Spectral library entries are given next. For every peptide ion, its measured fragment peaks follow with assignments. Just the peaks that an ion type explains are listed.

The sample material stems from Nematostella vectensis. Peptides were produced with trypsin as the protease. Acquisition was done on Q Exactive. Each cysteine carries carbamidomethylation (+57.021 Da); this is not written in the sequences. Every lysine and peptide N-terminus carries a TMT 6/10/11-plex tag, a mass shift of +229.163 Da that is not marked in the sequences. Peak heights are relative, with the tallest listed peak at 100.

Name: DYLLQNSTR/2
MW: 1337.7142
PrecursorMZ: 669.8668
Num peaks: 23
101.0711 16 imm(Q)
112.0868 17 imm(R-NH3)
136.0752 14 imm(Y)
158.0919 28 y1-NH3
175.1184 100 y1
230.1694 91 whole tag
259.1393 18 y2-NH3
276.1659 12 y2
345.1962 66 b1
363.1970 9 y3
460.2136 12 y4-NH3
477.2405 10 y4
480.2642 20 a2
508.2590 54 b2
593.3471 15 a3
605.3004 13 y5
621.3426 89 b3
718.3816 24 y6
734.4259 66 b4
831.4645 19 y7
862.4844 38 b5
976.5231 19 b6
994.5290 76 y8
Conf.: firm, 99%

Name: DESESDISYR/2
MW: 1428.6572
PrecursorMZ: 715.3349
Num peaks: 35
102.0549 6 imm(E)
112.0867 10 imm(R-NH3)
136.0751 27 imm(Y)
157.1080 3 y1-H2O
158.0917 13 y1-NH3
175.1182 69 y1
223.1066 13 internal SY-CO
230.1692 41 whole tag
251.1014 7 internal SY
321.1543 16 y2-NH3
338.1805 7 y2
345.1958 25 b1
408.1861 13 y3-NH3
425.2118 9 y3
446.2430 8 a2
474.2375 17 b2
520.2842 3 y4-H2O
538.2960 83 y4
561.2694 8 b3
662.3156 7 a4
690.3102 15 b4
706.3281 14 parent-H2O++
740.3533 15 y6
759.3323 3 b5-H2O
777.3456 8 b5
869.3955 4 y7
874.3591 8 b6-H2O
892.3691 100 b6
956.4265 15 y8
1005.4553 13 b7
1064.4827 3 a8
1067.4602 4 y9-H2O
1074.4725 12 b8-H2O
1085.4685 22 y9
1092.4851 16 b8
Conf.: firm, 99%

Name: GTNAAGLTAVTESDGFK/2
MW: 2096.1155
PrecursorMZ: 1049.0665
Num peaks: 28
120.0804 12 imm(F)
230.1692 100 whole tag
287.1901 8 b1
376.2741 53 y1
388.2381 11 b2
502.2800 23 b3
523.3442 8 y2
545.3218 19 a4
573.3162 29 b4
580.3633 77 y3
616.3559 11 a5
644.3531 25 b5
695.3876 10 y4
701.3747 30 b6
782.4206 19 y5
786.4632 11 a7
814.4584 19 b7
911.4634 9 y6
915.5031 14 b8
986.5472 10 b9
1012.5093 21 y7
1085.6108 18 b10
1111.5808 6 y8
1182.6160 6 y9
1186.6610 6 b11
1283.6595 10 y10
1453.7733 6 y12
1517.7568 12 b14
Conf.: firm, 99%

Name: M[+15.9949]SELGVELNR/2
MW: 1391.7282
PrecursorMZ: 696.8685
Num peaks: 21
102.0550 10 imm(E)
112.0867 16 imm(R-NH3)
158.0918 16 y1-NH3
175.1182 88 y1
230.1692 100 whole tag
272.1339 19 y2-NH3
289.1604 8 y2
402.2440 32 y3
529.2792 18 b3-CH4SO
687.3741 13 y6
699.3837 28 b5-CH4SO
763.3831 12 b5
798.4517 24 b6-CH4SO
800.4575 22 y7
862.4491 7 b6
927.4942 43 b7-CH4SO
929.5001 28 y8
991.4894 9 b7
1016.5339 35 y9
1040.5769 9 b8-CH4SO
1154.6202 11 b9-CH4SO
Conf.: firm, 99%

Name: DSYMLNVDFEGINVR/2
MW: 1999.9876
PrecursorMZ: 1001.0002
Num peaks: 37
112.0868 7 imm(R-NH3)
120.0806 23 imm(F)
136.0752 10 imm(Y)
158.0920 8 y1-NH3
175.1184 67 y1
186.1232 15 internal NV-CO
214.1178 14 internal NV
228.1338 7 internal LN
230.1694 100 whole tag
257.1600 10 y2-NH3
274.1862 10 y2
285.1545 10 internal GIN
334.1382 8 internal FEG
345.1960 61 b1
371.2025 17 y3-NH3
388.2297 7 y3
404.2331 21 a2
432.2277 41 b2
558.3342 48 y5
567.2958 26 a3
595.2904 49 b3
687.3789 8 y6
698.3342 14 a4
726.3292 63 b4
834.4443 86 y7
839.4144 33 b5
949.4694 14 y8
953.4556 33 b6
1048.5325 6 y9
1052.5270 17 b7
1162.5824 23 y10
1167.5514 39 b8
1275.6660 10 y11
1314.6167 7 b9
1406.7079 8 y12
1500.6909 7 b11
1656.7933 10 y14
Conf.: firm, 99%